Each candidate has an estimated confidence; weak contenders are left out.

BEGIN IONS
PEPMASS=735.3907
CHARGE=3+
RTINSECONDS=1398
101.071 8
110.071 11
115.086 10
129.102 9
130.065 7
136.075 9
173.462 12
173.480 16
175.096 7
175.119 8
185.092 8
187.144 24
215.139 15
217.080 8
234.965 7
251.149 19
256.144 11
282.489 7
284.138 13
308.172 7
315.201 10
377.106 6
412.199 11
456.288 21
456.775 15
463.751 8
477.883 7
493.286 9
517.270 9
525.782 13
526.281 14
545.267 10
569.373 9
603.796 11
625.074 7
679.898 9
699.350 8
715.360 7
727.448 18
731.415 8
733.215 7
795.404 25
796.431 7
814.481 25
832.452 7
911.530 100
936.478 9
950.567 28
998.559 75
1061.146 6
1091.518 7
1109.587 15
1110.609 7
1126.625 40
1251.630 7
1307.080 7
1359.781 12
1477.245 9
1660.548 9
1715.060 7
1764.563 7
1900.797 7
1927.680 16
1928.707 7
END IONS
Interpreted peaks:
| m/z | ion |
|---|---|
| 175.12 | y1 |
| 456.29 | y4 |
| 569.37 | y5 |
| 727.45 | y7 |
| 814.48 | y8 |
| 911.53 | y9 |
| 998.56 | y10 |
| 1126.63 | y11 |
| 251.15 | b2 |
| 493.29 | b3 |
| 795.40 | b6 |
| 603.80 | b9++ |
| 1109.59 | y11-NH3 |
| 185.09 | internal-SP |
| 187.14 | internal-TL-CO |
| 215.14 | internal-TL |
| 256.14 | internal-PW-CO |
| 284.14 | internal-PW |
| 412.20 | internal-PWQ |
| 545.27 | internal-K[GG]TSN |
| 101.07 | immonium Q |
| 110.07 | immonium H |
Hits:
  IHK[GG]TSNPWQSPSGTLPALR 99%
Mods: a diglycine remnant of ubiquitin on K3
Chemical formula: C97H154N30O29
Theoretical neutral mass: 2203.1498 Da
Protein: Metaxin-1 (Mtx1, P47802)
Residues: 39-57
Protein's organism: Mus musculus
Observed mass: 2203.150 Da
Stretches of unproven order: I1-H2, T4-N6, P7-W8, G13-T14, P16-L18

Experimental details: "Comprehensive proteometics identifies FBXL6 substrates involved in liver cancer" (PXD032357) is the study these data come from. This one is from Mus musculus. The sample: material: liver tissue; health: hepatocellular carcinoma. The proteins had been digested by trypsin. Spectra from Orbitrap Fusion, fragmentation method HCD.